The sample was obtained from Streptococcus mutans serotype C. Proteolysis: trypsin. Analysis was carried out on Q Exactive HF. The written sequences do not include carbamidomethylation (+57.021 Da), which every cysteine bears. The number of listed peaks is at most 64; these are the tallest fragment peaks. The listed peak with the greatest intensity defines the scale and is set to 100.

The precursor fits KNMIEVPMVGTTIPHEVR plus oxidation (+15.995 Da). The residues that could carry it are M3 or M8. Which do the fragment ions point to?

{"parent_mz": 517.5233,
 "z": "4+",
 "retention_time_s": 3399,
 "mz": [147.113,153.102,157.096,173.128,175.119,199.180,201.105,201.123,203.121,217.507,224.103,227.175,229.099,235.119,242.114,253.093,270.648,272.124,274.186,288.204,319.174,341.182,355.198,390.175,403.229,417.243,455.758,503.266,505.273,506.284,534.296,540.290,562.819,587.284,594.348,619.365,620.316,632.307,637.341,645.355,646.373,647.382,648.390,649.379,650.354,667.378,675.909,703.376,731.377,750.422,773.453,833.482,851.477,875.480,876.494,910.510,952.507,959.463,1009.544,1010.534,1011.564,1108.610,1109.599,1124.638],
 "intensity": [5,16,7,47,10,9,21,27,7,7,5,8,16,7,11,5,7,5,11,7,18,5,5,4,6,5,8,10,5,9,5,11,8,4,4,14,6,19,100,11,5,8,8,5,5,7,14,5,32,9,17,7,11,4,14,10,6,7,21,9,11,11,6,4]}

With the modification at M3, the peptide reads KNM(ox)IEVPMVGTTIPHEVR. Judged by b4 at 503.266, b5 at 632.307 and b6 at 731.377, the fit is to M3 and not to M8.

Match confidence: 99%
Assignments: 157.096 (int. VG), 175.119 (y1), 201.105 (int. PM-CO), 229.099 (int. PM), 235.119 (int. PH), 270.648 (y4^2), 274.186 (y2), 319.174 (y5^2), 390.175 (b3), 403.229 (y3), 503.266 (b4), 505.273 (y9^2), 540.290 (y4), 587.284 (int. PMVGTT), 620.316 (y5-NH3), 632.307 (b5), 637.341 (y5), 667.378 (b6-CH4SO), 703.376 (a6), 731.377 (b6), 750.422 (y6), 851.477 (y7), 952.507 (y8), 959.463 (b8), 1009.544 (y9), 1108.610 (y10)
Probable second peptide in the scan: SIILITHKLDEIR (3+), giving 201.123 (b2), 288.204 (y2), 417.243 (y3), 645.355 (y5), 773.453 (y6), 910.510 (y7), 1011.564 (y8), 1124.638 (y9)